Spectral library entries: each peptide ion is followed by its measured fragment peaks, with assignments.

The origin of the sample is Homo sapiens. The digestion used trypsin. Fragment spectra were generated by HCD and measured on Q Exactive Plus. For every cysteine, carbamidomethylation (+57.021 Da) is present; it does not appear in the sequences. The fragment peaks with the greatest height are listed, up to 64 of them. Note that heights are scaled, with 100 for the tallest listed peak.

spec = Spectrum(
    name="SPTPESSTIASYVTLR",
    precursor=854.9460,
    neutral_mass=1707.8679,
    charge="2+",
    MZ=[110.071, 129.102, 147.113, 157.097, 161.092, 175.121, 185.092, 199.108, 227.102, 242.152, 286.141, 310.140, 314.133, 322.862, 355.325, 436.196, 467.227, 488.319, 515.754, 603.790, 624.319, 703.863, 712.374, 718.377, 738.411, 753.899, 754.385, 762.888, 809.445, 832.458, 836.391, 837.411, 911.425, 922.537, 933.438, 966.454, 1023.594, 1030.504, 1091.535, 1110.630, 1197.650, 1198.628, 1326.680, 1417.676, 1423.744, 1524.795],
    intensity=[11, 18, 9, 15, 7, 8, 38, 18, 14, 8, 26, 9, 9, 8, 7, 11, 35, 9, 47, 10, 9, 10, 100, 9, 26, 19, 13, 16, 48, 9, 13, 11, 12, 22, 14, 14, 10, 66, 16, 17, 30, 25, 14, 12, 96, 21],
    ann=["", "", "", "a2", "", "y1", "b2", "internal PT", "internal PE", "", "b3", "", "internal PES", "", "", "", "", "y4", "", "", "", "y13-NH3++", "y13++", "", "y6", "y14-H2O++", "y14-NH3++", "y14++", "y7", "", "", "", "", "y8", "", "", "y9", "", "", "y10", "y11", "", "y12", "", "y13", "y14"]
)
Assignment confidence: probable

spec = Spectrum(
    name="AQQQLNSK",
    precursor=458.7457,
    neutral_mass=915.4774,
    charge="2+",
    MZ=[110.071, 112.087, 120.081, 129.102, 130.087, 147.113, 155.118, 156.077, 166.050, 175.119, 183.076, 183.112, 200.103, 200.140, 209.104, 226.155, 234.144, 240.098, 257.126, 257.160, 258.146, 275.172, 276.168, 304.163, 348.187, 350.193, 414.221, 414.716, 440.263, 441.232, 441.724, 442.759, 443.011, 446.767, 447.015, 449.723, 451.021, 451.272, 453.520, 453.768, 454.017, 455.031, 461.271, 467.225, 526.239, 528.641, 533.978, 534.313, 565.008, 571.325, 572.305, 589.332, 633.285, 639.321, 675.328, 691.363, 699.379, 700.364, 717.388, 768.369, 787.452, 811.393, 828.424, 829.411],
    intensity=[27, 4, 10, 100, 11, 22, 5, 4, 7, 16, 29, 4, 36, 10, 13, 5, 14, 6, 5, 4, 9, 5, 7, 6, 16, 8, 14, 6, 5, 7, 5, 7, 4, 9, 7, 7, 13, 9, 6, 11, 14, 7, 16, 7, 5, 4, 4, 5, 4, 7, 6, 17, 9, 4, 7, 6, 10, 30, 40, 5, 7, 5, 17, 5],
    ann=["", "", "", "y1-H2O", "y1-NH3", "y1", "", "", "", "", "b2-NH3", "", "b2", "", "", "", "y2", "", "internal QQ", "", "", "", "", "", "y3", "y6-H2O++", "y7-H2O++", "y7-NH3++", "", "", "", "", "", "", "", "", "", "", "", "", "", "", "y4", "", "", "", "", "", "", "y5-H2O", "y5-NH3", "y5", "", "", "", "", "y6-H2O", "y6-NH3", "y6", "", "", "", "y7-NH3", ""]
)
Assignment confidence: confident